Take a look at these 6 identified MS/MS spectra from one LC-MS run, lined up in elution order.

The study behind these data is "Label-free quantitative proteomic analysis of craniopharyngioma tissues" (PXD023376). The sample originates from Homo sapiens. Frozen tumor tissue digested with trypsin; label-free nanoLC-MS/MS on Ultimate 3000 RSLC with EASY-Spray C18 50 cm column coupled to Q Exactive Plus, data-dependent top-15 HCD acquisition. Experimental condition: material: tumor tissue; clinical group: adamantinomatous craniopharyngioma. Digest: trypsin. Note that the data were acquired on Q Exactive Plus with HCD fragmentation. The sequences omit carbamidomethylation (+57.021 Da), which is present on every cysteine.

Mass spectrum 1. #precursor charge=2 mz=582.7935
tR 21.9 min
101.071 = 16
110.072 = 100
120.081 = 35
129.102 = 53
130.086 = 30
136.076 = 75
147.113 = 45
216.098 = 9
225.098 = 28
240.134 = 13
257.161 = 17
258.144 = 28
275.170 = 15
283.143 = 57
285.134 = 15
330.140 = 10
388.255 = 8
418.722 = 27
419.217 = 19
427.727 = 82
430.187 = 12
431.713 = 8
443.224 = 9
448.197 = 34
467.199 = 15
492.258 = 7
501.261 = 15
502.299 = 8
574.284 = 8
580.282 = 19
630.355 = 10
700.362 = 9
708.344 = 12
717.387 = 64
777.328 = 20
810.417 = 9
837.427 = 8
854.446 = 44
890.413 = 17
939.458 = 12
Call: YFHSQNLQK
Confidence in the match: 99%
Annotated peaks: 101.071 is Q immonium | 110.072 is H immonium | 120.081 is F immonium | 129.102 is y1-H2O | 130.086 is y1-NH3 | 136.076 is Y immonium | 147.113 is y1 | 216.098 is int(SQ) | 225.098 is int(HS) | 257.161 is y2-H2O | 258.144 is y2-NH3 | 275.170 is y2 | 283.143 is a2 | 285.134 is int(FH) | 330.140 is int(SQN) | 388.255 is y3 | 418.722 is y7-H2O^2 | 419.217 is y7-NH3^2 | 427.727 is y7^2 | 430.187 is b3-H2O | 443.224 is int(SQNL) | 448.197 is b3 | 467.199 is int(HSQN) | 492.258 is y8-H2O^2 | 501.261 is y8^2 | 502.299 is y4 | 574.284 is parent-NH3^2 | 630.355 is y5 | 700.362 is y6-NH3 | 717.387 is y6 | 777.328 is b6 | 837.427 is y7-NH3 | 854.446 is y7 | 890.413 is b7

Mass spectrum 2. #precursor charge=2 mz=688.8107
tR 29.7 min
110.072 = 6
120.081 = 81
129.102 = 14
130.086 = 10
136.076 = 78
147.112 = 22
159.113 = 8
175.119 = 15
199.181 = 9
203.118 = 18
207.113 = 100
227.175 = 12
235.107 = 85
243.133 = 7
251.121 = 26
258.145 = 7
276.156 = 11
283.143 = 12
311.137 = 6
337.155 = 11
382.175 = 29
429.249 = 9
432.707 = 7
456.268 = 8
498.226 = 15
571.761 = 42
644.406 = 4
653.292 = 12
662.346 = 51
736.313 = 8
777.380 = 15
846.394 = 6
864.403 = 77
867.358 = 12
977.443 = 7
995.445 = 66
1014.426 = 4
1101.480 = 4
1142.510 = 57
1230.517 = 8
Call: AYFMSDTREEK
Confidence in the match: 99%
Annotated peaks: 120.081 is F immonium | 129.102 is y1-H2O | 130.086 is y1-NH3 | 136.076 is Y immonium | 147.112 is y1 | 207.113 is a2 | 235.107 is b2 | 258.145 is y2-H2O | 276.156 is y2 | 283.143 is int(YF-CO) | 311.137 is int(YF) | 382.175 is b3 | 432.707 is y7^2 | 498.226 is y8^2 | 571.761 is y9^2 | 653.292 is y10^2 | 662.346 is y5 | 777.380 is y6 | 846.394 is y7-H2O | 864.403 is y7 | 977.443 is y8-H2O | 995.445 is y8 | 1142.510 is y9 | 1230.517 is b10

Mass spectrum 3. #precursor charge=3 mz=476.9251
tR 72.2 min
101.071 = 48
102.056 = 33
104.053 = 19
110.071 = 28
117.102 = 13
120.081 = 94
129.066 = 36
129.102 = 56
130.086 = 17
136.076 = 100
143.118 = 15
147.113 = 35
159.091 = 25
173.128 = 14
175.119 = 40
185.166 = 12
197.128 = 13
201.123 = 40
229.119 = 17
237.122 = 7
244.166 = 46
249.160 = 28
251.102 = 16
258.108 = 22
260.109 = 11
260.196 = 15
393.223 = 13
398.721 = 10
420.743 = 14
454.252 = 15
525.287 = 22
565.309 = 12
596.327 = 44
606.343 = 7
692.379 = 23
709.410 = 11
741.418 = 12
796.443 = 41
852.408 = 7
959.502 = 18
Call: GAEVLYSLAAAHAR
Confidence in the match: 99%
Annotated peaks: 101.071 is a2 | 102.056 is E immonium | 110.071 is H immonium | 129.066 is b2 | 136.076 is Y immonium | 173.128 is int(SL-CO) | 175.119 is y1 | 201.123 is int(SL) | 229.119 is int(EV) | 251.102 is int(YS) | 258.108 is b3 | 398.721 is y8^2 | 454.252 is y4 | 525.287 is y5 | 596.327 is y6 | 692.379 is y7-NH3 | 709.410 is y7 | 796.443 is y8 | 959.502 is y9

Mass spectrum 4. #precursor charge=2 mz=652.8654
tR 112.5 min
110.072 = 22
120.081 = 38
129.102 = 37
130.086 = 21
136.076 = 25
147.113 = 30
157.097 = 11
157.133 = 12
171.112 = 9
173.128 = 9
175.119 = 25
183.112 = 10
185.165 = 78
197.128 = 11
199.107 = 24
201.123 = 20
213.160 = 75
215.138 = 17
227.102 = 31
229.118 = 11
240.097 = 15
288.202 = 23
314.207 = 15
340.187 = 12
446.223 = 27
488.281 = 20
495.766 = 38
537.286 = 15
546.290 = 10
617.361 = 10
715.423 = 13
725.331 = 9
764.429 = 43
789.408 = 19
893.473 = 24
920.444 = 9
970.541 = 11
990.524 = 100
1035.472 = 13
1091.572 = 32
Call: VLTPELYAELR picked at isotope +1
Confidence in the match: 90%
Annotated peaks: 136.076 is Y immonium | 171.112 is int(TP-CO) | 175.119 is y1 | 185.165 is a2 | 197.128 is int(LT-H2O) | 199.107 is int(TP) | 213.160 is b2 | 215.138 is int(LT) | 227.102 is int(PE) | 288.202 is y2 | 314.207 is b3 | 340.187 is int(PEL) | 488.281 is y4 | 495.766 is y8^2 | 537.286 is y9-H2O^2 | 546.290 is y9^2 | 764.429 is y6 | 893.473 is y7 | 990.524 is y8 | 1091.572 is y9

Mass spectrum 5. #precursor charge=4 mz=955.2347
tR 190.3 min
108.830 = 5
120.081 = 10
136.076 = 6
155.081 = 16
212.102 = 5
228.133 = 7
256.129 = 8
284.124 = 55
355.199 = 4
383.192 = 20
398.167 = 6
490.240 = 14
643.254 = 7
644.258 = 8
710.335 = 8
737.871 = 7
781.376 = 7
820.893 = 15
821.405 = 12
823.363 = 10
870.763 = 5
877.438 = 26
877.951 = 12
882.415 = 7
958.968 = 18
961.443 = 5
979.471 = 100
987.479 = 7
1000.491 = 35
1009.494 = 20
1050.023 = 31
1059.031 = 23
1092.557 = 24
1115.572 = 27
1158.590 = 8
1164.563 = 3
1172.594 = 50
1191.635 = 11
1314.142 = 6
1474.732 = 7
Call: LGTIRPSSSVMNMHEIYTVLNPGEVLPTAFEASEK
Confidence in the match: 90%
Annotated peaks: 120.081 is F immonium | 136.076 is Y immonium | 155.081 is int(PG) | 212.102 is int(NP) | 228.133 is int(LN) | 284.124 is int(PGE) | 383.192 is int(PGEV) | 398.167 is int(NPGE) | 490.240 is y9^2 | 710.335 is y6 | 737.871 is y14^2 | 781.376 is y7 | 820.893 is b15^2 | 877.438 is b16^2 | 882.415 is y8 | 958.968 is b17^2 | 979.471 is y9 | 1000.491 is b18-H2O^2 | 1009.494 is b18^2 | 1050.023 is b19-H2O^2 | 1059.031 is b19^2 | 1092.557 is y10 | 1115.572 is b20^2 | 1172.594 is b21^2 | 1191.635 is y11 | 1314.142 is b24^2 | 1474.732 is y14

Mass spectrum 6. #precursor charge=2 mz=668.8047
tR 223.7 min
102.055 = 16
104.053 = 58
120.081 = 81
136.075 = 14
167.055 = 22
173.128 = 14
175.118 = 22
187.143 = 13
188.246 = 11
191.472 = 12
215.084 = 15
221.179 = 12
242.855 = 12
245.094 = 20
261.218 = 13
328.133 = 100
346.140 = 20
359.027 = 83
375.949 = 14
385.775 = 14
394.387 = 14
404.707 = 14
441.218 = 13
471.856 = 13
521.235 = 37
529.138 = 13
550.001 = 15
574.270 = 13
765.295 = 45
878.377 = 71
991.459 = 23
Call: [Acetyl]-AMTLLEDWCR
Confidence in the match: 99%
Annotated peaks: 102.055 is E immonium | 104.053 is M immonium | 175.118 is y1 | 245.094 is b2 | 328.133 is b3-H2O | 346.140 is b3 | 441.218 is b4-H2O | 765.295 is y5 | 878.377 is y6 | 991.459 is y7